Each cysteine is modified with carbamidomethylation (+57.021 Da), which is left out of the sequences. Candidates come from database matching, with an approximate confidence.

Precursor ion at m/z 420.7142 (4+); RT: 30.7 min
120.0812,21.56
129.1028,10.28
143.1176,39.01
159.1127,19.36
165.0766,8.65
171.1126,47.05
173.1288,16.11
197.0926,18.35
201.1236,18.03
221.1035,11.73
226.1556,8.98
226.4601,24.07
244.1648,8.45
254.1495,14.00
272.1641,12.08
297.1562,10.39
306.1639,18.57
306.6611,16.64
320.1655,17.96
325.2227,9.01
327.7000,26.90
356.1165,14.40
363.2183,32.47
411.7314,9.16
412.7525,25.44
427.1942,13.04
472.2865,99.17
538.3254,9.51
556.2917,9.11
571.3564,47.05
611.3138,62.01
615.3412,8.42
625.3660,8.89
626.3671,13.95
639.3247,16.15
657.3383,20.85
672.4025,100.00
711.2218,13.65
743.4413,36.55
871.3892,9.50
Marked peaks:
* 611.3138 = y5
* 120.0812 = imm. F
* 306.1639 = y5 2+
* 427.1942 = b8-H2O 2+
* 297.1562 = y5-H2O 2+
* 129.1028 = y1-H2O
* 871.3892 = b8
Proposed peptide: DGTFVHVDVVPETHK (prob. 0.60) / something else (prob. 0.40)

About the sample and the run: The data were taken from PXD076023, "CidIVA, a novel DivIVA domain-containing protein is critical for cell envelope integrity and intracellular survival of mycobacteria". Sample details: organism: Mycobacterium smegmatis; material: cell lysate immunoprecipitate; treatment: anti-FLAG pull-down; time: 12 h growth. Cleaved with trypsin. The peptide ions were fragmented by HCD; the mass spectrometer was orbitrap.